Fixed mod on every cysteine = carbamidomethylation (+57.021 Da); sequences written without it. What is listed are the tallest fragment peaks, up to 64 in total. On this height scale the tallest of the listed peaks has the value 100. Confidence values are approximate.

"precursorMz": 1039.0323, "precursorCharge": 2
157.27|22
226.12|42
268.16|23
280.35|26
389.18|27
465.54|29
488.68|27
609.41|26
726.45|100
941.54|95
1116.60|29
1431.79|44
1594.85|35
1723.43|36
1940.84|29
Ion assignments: 726.45 (y6); 941.54 (y8 +SQ); 1431.79 (y12); 1594.85 (y13 +Y); 226.12 (PQ internal); 389.18 (PQY internal)
Hits: {"QEPQYYEVVSQPIDLLR": "90%"}
Modified residues: none
Theoretical neutral mass: 2076.0528 Da
Error: -1.3 ppm
Backbone bonds with an ion: 4 of 16
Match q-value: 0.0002
Measured neutral mass: 2076.050 Da
Order not fixed by the main ion series: Q1-Q4, Y6-V9, S10-Q11, P12-R17

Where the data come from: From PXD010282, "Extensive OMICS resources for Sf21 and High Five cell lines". The study covers Spodoptera frugiperda and Trichoplusia ni. Peptides were generated by digestion with trypsin. Fragment peaks have been charge-reduced to 1+ wherever their charge could be determined.